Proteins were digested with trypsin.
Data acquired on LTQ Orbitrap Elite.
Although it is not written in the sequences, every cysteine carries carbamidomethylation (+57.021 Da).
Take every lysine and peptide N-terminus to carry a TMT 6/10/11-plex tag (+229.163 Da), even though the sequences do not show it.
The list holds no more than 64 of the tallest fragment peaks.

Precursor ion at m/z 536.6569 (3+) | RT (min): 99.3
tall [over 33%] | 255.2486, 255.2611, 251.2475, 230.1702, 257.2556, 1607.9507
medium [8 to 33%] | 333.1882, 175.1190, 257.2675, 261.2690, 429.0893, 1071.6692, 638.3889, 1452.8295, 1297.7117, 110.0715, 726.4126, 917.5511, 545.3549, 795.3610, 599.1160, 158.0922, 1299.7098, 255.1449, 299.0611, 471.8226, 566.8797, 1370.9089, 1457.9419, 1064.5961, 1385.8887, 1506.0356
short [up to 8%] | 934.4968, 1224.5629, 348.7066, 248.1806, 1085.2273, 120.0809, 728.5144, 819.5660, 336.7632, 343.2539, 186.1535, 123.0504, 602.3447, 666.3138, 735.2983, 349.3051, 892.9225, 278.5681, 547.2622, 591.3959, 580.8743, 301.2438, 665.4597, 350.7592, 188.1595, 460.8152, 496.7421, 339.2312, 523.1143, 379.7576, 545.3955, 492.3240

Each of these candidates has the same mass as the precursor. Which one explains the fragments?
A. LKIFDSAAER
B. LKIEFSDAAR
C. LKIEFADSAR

It's C: LKIEFADSAR. Totals of matched b and y ions: 4 for A, 7 for B and 10 for C.

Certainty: high, 99%
Assigned peaks: {"y1+": 175.1190, "y3+": 333.1882, "y6+": 666.3138, "y7+": 795.3610, "b1+": 343.2539, "b2++": 350.7592, "b4++": 471.8226, "b5++": 545.3549, "b6++": 580.8743, "b7++": 638.3889, "y1-NH3+": 158.0922, "prec+": 1607.9507, "immonium F": 120.0809, "whole tag": 230.1702}